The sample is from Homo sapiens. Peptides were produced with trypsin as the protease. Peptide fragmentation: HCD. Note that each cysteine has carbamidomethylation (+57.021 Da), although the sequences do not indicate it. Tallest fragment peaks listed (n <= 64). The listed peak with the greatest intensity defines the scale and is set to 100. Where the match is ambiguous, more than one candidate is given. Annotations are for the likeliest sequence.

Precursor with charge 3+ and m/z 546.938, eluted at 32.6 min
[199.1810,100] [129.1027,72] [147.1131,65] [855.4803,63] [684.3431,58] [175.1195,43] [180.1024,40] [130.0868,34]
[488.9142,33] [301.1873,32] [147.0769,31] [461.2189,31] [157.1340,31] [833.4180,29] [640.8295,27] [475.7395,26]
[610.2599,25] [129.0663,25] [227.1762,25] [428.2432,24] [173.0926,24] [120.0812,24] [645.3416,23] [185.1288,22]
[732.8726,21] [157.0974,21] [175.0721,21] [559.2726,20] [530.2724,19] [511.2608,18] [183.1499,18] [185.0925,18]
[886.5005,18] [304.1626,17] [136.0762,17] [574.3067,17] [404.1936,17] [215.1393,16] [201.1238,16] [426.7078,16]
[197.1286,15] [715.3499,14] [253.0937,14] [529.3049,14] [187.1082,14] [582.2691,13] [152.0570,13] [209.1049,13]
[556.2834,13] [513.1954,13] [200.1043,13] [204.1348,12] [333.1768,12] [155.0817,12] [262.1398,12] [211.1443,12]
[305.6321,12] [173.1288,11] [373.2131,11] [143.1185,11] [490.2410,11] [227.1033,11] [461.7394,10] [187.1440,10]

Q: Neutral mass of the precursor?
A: Applying (m/z − 1.00728) × 3 yields 1637.792 Da.

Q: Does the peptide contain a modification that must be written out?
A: None.

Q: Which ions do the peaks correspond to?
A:
m/z 147.1131: y1+ +K
m/z 404.1936: y3+ +PC
m/z 461.2189: y4+ +G
m/z 574.3067: y5+ +L
m/z 645.3416: y6+ +A
m/z 855.4803: y8+ +PL
m/z 428.2432: y8++
m/z 640.8295: y13++
m/z 684.3431: y14++ +S
m/z 732.8726: y15++ +P
m/z 488.9142: y15+++
m/z 175.0721: b2+ +SS
m/z 129.1027: y1-H2O+
m/z 130.0868: y1-NH3+
m/z 147.0769: a2+

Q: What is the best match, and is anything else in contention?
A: SSPSGSSGHPLALGPCK, probability 90%